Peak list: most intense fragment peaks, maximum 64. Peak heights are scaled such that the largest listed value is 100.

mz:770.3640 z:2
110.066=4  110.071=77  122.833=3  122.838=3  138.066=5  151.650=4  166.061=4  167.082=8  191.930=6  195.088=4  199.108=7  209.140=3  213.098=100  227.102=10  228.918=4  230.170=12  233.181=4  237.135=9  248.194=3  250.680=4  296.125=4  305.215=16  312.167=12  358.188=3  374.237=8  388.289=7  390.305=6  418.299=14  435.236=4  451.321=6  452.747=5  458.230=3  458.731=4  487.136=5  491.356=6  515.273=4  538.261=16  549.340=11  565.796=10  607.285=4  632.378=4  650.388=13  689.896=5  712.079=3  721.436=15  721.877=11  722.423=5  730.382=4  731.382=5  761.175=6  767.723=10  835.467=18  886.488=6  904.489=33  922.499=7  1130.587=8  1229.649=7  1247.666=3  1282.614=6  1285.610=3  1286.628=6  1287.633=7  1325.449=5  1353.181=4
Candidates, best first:
* [TMTpro]-LMTANS[Phospho]PEVHG (99%)
Calculated monoisotopic mass: 1538.7125 Da | Error: +0.6 ppm | Backbone bonds with an ion: 7 of 10 | Protein: Stannin (Snn, P61807) | Protein's organism: Mus musculus
Identified fragments:
110.066=4(?)  110.071=77(imm H)  122.833=3(?)  122.838=3(?)  138.066=5(?)  151.650=4(?)  166.061=4(?)  167.082=8(?)  191.930=6(?)  195.088=4(y2-H2O)  199.108=7(int(PE-CO))  209.140=3(int(VH-CO))  213.098=100(y2)  227.102=10(int(PE))  228.918=4(?)  230.170=12(?)  233.181=4(?)  237.135=9(int(VH))  248.194=3(?)  250.680=4(?)  296.125=4(?)  305.215=16(cleaved tag)  312.167=12(y3)  358.188=3(?)  374.237=8(?)  388.289=7(?)  390.305=6(a1)  418.299=14(b1)  435.236=4(?)  451.321=6(?)  452.747=5(?)  458.230=3(?)  458.731=4(?)  487.136=5(?)  491.356=6(?)  515.273=4(?)  538.261=16(y5)  549.340=11(b2)  565.796=10(?)  607.285=4(y6-H3PO4)  632.378=4(b3-H2O)  650.388=13(b3)  689.896=5(?)  712.079=3(?)  721.436=15(?)  721.877=11(?)  722.423=5(?)  730.382=4(?)  731.382=5(?)  761.175=6(?)  767.723=10(?)  835.467=18(b5)  886.488=6(?)  904.489=33(b6-H3PO4)  922.499=7(?)  1130.587=8(b8-H3PO4)  1229.649=7(b9-H3PO4)  1247.666=3(?)  1282.614=6(?)  1285.610=3(?)  1286.628=6(?)  1287.633=7(?)  1325.449=5(?)  1353.181=4(?)

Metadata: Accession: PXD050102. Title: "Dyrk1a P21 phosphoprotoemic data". The sample comes from Mus musculus. The study characterises knock-in mice carrying a human autism-linked Dyrk1a frameshift mutation (I48K) and tests whether early chronic lithium treatment rescues their phenotypes. Whole-brain phospho-proteomes were compared between wild-type and mutant mice, vehicle- or lithium-treated, at postnatal day 21. Only two fraction runs are deposited, so each run likely holds several conditions. Experimental condition: material: whole brain; time: postnatal day 21; extract: phosphopeptide immunoaffinity enrichment. The proteins underwent trypsin digestion. Instrument and fragmentation method: Orbitrap Fusion, HCD.